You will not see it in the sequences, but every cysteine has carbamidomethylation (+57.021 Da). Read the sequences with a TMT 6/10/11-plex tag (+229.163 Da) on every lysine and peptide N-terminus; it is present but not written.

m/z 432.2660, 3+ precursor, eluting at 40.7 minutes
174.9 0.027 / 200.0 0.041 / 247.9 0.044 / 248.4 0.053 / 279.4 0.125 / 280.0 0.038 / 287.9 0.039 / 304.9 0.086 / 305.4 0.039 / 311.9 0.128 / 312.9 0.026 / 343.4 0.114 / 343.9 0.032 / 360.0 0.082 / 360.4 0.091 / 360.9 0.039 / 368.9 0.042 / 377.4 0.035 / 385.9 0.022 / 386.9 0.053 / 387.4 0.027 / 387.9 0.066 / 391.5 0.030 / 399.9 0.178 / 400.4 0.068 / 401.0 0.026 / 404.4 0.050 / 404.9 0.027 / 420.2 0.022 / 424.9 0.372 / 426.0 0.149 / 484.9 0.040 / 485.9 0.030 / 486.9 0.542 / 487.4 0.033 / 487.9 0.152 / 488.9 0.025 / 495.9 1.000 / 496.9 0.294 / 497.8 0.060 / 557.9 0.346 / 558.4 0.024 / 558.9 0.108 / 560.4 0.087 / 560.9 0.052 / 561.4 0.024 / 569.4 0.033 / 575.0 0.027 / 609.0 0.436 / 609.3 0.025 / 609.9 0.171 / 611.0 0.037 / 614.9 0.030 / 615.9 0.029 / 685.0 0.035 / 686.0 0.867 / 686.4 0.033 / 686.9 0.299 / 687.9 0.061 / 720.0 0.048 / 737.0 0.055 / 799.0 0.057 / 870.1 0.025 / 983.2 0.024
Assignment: SAVAQIALHR - 99%
Modifications: only the fixed ones; Theoretical neutral mass: 1293.7720 Da; Precursor mass error: +3.2 ppm; Bond coverage: 8 of 9; Taxon: Homo sapiens; Stretches of unproven order: S1-A2
Marked peaks:
174.9 0.027 ? / 200.0 0.041 ? / 247.9 0.044 ? / 248.4 0.053 ? / 279.4 0.125 b4++ / 280.0 0.038 ? / 287.9 0.039 ? / 304.9 0.086 y5++ / 305.4 0.039 ? / 311.9 0.128 y2 / 312.9 0.026 ? / 343.4 0.114 b5++ / 343.9 0.032 ? / 360.0 0.082 a2 or y6-H2O++ / 360.4 0.091 ? / 360.9 0.039 ? / 368.9 0.042 y6++ / 377.4 0.035 ? / 385.9 0.022 ? / 386.9 0.053 ? / 387.4 0.027 ? / 387.9 0.066 b2 / 391.5 0.030 ? / 399.9 0.178 b6++ / 400.4 0.068 ? / 401.0 0.026 ? / 404.4 0.050 y7++ / 404.9 0.027 ? / 420.2 0.022 ? / 424.9 0.372 y3 / 426.0 0.149 y3 isotope / 484.9 0.040 ? / 485.9 0.030 ? / 486.9 0.542 b3 / 487.4 0.033 ? / 487.9 0.152 ? / 488.9 0.025 ? / 495.9 1.000 y4 / 496.9 0.294 y4 isotope / 497.8 0.060 ? / 557.9 0.346 b4 / 558.4 0.024 ? / 558.9 0.108 ? / 560.4 0.087 b9++ / 560.9 0.052 ? / 561.4 0.024 ? / 569.4 0.033 ? / 575.0 0.027 ? / 609.0 0.436 y5 / 609.3 0.025 ? / 609.9 0.171 ? / 611.0 0.037 ? / 614.9 0.030 ? / 615.9 0.029 ? / 685.0 0.035 ? / 686.0 0.867 b5 / 686.4 0.033 ? / 686.9 0.299 ? / 687.9 0.061 ? / 720.0 0.048 ? / 737.0 0.055 y6 / 799.0 0.057 b6 / 870.1 0.025 b7 / 983.2 0.024 b8

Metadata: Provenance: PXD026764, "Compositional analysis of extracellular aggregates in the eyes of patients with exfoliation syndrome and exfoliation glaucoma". The sample is from Homo sapiens. The sample was digested using trypsin. Note that the data were acquired on Orbitrap Fusion with CID fragmentation. Fragment tolerance: 0.5 m/z.